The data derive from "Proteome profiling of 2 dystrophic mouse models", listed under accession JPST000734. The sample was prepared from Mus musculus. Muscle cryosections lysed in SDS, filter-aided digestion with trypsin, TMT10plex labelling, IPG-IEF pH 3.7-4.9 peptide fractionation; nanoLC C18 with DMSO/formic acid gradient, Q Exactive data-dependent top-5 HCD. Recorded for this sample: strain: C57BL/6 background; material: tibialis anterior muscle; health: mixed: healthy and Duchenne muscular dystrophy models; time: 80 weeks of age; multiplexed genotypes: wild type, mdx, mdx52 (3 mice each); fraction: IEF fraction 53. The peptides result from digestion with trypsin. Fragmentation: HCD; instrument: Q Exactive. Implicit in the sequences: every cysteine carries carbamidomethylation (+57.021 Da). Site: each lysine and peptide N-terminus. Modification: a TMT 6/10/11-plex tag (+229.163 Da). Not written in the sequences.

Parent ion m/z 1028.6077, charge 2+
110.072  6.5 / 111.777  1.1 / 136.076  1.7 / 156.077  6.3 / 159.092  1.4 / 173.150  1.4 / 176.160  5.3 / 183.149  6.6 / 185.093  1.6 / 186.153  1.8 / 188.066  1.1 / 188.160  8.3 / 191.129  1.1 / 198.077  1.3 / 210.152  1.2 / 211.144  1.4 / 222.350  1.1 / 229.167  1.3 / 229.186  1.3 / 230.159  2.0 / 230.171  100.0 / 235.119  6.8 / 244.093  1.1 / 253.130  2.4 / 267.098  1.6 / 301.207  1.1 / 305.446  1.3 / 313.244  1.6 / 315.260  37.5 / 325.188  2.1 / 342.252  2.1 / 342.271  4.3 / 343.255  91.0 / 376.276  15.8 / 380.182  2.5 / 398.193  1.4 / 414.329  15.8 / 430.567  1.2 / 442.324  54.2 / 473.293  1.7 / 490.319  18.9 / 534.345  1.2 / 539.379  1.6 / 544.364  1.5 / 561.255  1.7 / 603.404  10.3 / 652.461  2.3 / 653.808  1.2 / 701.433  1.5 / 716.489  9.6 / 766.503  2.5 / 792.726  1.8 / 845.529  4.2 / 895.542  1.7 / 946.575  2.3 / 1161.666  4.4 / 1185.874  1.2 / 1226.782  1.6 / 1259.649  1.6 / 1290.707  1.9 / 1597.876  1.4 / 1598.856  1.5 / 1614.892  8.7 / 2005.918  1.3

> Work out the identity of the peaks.
376.28 y1
490.32 y2
603.40 y3
716.49 y4
845.53 y5
946.58 y6
1161.67 y9
1290.71 y10
1614.89 y13
343.26 b1
442.32 b2
539.38 b3
652.46 b4
766.50 b5
895.54 b6
473.29 y2-NH3
1597.88 y13-NH3
315.26 a1
414.33 a2
183.15 int. PI-CO
211.14 int. PI
244.09 int. NE
325.19 int. PIN
230.17 whole tag

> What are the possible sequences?
LVPINEGGTTELLNK (almost certain, 99%)

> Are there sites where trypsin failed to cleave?
It has none.

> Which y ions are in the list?
y1, y2, y3, y4, y5, y6, y9, y10 and y13.

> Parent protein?
Leucine zipper transcription factor-like protein 1 (Lztfl1, Q9JHQ5), residues 138 to 152.

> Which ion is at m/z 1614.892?
The ion at m/z 1614.892 is y13, corresponding to the last 13 residues (PINEGGTTELLNK), charge 1+.